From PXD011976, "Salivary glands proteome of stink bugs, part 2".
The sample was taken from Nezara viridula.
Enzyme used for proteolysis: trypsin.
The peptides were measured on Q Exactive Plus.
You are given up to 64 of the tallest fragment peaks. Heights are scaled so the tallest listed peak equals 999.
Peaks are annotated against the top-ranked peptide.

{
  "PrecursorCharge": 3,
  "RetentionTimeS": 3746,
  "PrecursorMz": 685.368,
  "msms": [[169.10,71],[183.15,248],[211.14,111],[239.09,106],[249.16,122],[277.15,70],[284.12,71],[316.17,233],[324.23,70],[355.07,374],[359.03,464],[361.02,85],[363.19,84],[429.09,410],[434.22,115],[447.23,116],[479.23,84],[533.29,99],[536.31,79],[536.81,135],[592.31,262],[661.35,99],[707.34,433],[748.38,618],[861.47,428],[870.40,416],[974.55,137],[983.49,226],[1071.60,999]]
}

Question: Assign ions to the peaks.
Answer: {"y(3) +SEK": 363.19, "y(4) +A": 434.22, "y(5) +V": 533.29, "y(6) +Q": 661.35, "y(7) +S": 748.38, "y(8) +L": 861.47, "y(9) +L": 974.55, "y(10) +P": 1071.60, "y(10)++": 536.31, "b(2) +IY": 277.15, "b(6)": 707.34, "b(7) +Y": 870.40, "b(8) +L": 983.49, "a(2)": 249.16, "internal PA": 169.10, "internal LP-CO": 183.15, "internal LP": 211.14, "internal DPA": 284.12, "internal PAF": 316.17, "internal LPL": 324.23, "internal PAFY": 479.23, "internal PAFYL": 592.31}

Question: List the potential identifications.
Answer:
* IYDPAFYLPLLSQVASEK: high, 99%

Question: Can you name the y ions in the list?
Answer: y3, y4, y5, y6, y7, y8, y9 and y10.

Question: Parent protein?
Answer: Nucleolar pre-ribosomal-associated protein 1 (NEZAVI_LOCUS14109, A0A9P0HQQ7), residues 1378 to 1395.

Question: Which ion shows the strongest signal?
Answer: The peak at m/z 1071.60 belongs to y(10), i.e. the last 10 residues (PLLSQVASEK), charge 1+.

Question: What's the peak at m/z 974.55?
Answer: m/z 974.55 is y(9): the last 9 residues (LLSQVASEK), charge 1+.